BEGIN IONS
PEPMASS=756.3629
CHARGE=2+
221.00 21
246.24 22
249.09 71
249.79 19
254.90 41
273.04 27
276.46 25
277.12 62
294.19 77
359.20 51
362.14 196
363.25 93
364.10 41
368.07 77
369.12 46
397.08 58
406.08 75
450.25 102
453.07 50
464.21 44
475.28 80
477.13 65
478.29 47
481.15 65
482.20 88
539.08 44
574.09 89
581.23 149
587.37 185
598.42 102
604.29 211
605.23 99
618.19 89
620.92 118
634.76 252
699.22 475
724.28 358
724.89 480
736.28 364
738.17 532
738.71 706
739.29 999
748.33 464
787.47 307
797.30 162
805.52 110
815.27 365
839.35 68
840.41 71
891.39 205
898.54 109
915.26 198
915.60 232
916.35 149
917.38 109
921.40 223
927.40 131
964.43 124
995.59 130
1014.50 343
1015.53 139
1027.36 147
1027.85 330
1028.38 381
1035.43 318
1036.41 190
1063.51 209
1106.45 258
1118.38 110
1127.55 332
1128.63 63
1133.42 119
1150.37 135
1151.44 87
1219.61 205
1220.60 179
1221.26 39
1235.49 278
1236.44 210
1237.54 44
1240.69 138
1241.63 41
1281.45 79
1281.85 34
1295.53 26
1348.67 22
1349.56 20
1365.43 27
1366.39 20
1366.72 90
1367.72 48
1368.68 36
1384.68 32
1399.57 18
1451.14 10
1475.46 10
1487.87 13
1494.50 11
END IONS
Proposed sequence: LYEANWMELSQK 99%
Precursor error: -0.9 ppm | Bond coverage: 10 of 11 | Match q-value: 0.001 | Protein match: General transcription and DNA repair factor IIH helicase/translocase subunit XPB/SSL2 (SSL2, Q00578) | Order not fixed by the main ion series: L1-Y2
Fragment ions: 362.14 = y3 +SQK | 475.28 = y4 +L | 604.29 = y5 +E | 368.07 = y6(2+) +M | 921.40 = y7 +W | 1035.43 = y8 +N | 1106.45 = y9 +A | 1235.49 = y10 +E | 618.19 = y10(2+) | 277.12 = b2 +LY | 406.08 = b3 +E | 477.13 = b4 +A | 1150.37 = b9 | 1237.54 = b10 +S | 1365.43 = b11 +Q | 359.20 = y6-18(2+) | 574.09 = b5-17 | 891.39 = b7-17 | 1133.42 = b9-17 | 1348.67 = b11-17 | 249.09 = a2 | 748.33 = p-17(2+) | 605.23 = y5 iso1 | 1036.41 = y8 iso1 | 1151.44 = b9 iso1 | 1236.44 = y10 iso1 | 1349.56 = b11-17 iso1 | 1366.39 = b11 iso1

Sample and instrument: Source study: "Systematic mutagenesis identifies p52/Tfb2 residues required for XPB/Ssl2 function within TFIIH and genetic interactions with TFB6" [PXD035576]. Taxon: Saccharomyces cerevisiae. Sample conditions: material: Rad3-protein A immunoprecipitate (TFIIH) from whole-cell extract; medium: CSM minus leucine; extract: IgG pull-down, TEV elution, trypsin digest. Protease used: trypsin. Mass spectrometer: Orbitrap Eclipse. The fragment scans are low resolution (about ±0.5 m/z).